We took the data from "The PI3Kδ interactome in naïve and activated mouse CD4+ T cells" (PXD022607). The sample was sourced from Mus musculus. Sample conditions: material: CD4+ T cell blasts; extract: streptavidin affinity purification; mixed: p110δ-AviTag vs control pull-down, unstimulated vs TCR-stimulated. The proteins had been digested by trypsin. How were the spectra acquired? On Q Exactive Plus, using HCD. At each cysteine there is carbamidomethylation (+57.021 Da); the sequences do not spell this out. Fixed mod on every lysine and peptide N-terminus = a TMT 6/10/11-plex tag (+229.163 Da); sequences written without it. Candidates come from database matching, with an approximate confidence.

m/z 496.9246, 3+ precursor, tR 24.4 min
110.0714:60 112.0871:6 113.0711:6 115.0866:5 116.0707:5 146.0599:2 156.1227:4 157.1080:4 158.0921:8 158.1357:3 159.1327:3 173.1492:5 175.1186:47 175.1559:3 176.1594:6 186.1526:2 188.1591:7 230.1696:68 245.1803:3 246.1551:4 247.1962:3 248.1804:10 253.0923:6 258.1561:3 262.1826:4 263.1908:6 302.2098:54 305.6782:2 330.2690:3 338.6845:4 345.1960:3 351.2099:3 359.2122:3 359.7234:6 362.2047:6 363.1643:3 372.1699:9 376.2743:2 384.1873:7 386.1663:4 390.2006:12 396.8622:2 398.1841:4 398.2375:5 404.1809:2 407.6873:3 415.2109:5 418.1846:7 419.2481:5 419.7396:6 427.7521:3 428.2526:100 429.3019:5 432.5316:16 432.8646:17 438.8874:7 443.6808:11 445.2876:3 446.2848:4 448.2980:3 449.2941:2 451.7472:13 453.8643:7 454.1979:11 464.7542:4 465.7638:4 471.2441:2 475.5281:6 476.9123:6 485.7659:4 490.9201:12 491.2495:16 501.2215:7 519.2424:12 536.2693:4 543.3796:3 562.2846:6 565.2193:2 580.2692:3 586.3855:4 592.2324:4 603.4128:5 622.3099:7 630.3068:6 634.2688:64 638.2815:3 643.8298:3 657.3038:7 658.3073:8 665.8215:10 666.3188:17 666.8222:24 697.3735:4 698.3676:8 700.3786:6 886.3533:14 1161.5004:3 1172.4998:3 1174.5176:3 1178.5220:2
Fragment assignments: 175.1186 = y1, 246.1551 = y2, 603.4128 = y3, 302.2098 = y3++, 359.7234 = y4++, 428.2526 = y5++, 485.7659 = y6++, 390.2006 = b1, 519.2424 = b2, 634.2688 = b3, 386.1663 = b4++, 886.3533 = b5, 443.6808 = b5++, 622.3099 = b6++, 157.1080 = y1-H2O, 158.0921 = y1-NH3, 586.3855 = y3-NH3, 351.2099 = y4-NH3++, 419.2481 = y5-H2O++, 419.7396 = y5-NH3++, 362.2047 = a1, 490.9201 = p-H2O+++, 491.2495 = p-NH3+++, 253.0923 = int. DH, 429.3019 = int. KA, 110.0714 = imm(H), 112.0871 = imm(R-NH3), 230.1696 = cleaved tag
Proposed peptides:
1) CEDHDKAR (prob. 99%)
Elemental formula: C55[13C]8H103N17[15N]2O20S; Monoisotopic mass: 1487.7557 Da; Error: -2.5 ppm; Explained intensity: 59%; Bonds covered: 7 of 7; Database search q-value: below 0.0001; Source protein: Rho GTPase-activating protein 45 (Arhgap45, Q3TBD2); Species: Mus musculus; Precursor neutral mass: 1487.752 Da